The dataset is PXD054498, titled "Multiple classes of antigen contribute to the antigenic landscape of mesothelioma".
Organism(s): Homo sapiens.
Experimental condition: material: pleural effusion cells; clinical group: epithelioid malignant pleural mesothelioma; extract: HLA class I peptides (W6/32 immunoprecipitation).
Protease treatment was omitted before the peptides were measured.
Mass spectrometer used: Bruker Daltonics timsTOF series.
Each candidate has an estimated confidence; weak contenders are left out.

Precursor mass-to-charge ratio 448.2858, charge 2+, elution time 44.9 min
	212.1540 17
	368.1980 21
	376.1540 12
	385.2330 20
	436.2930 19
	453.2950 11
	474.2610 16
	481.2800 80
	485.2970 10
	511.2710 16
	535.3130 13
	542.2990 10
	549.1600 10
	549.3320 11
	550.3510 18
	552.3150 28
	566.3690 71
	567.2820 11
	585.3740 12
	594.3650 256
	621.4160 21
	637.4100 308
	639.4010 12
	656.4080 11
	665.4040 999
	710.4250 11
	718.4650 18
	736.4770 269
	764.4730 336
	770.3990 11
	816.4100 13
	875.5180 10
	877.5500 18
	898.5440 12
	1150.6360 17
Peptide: RPGGILAVL [85%] or VRPGALAVL [10%]
More than one peptide fits the precursor and some of the fragments.
PTMs: none
Elemental formula: C41H74N12O10
Mass error: -9.0 ppm
Backbone bonds with an ion: 6 of 8
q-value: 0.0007
Protein match: Catechol O-methyltransferase domain-containing protein 1 (COMTD1, Q86VU5)
Organism: Homo sapiens
Neutral mass: 894.557 Da
Residues the ladder does not order: R1-G3
Ion assignments, taking the likeliest candidate: 585.37 y6 | 368.20 b4 | 481.28 b5 | 594.37 b6 | 665.40 b7 | 764.47 b8 | 566.37 a6 | 637.41 a7 | 736.48 a8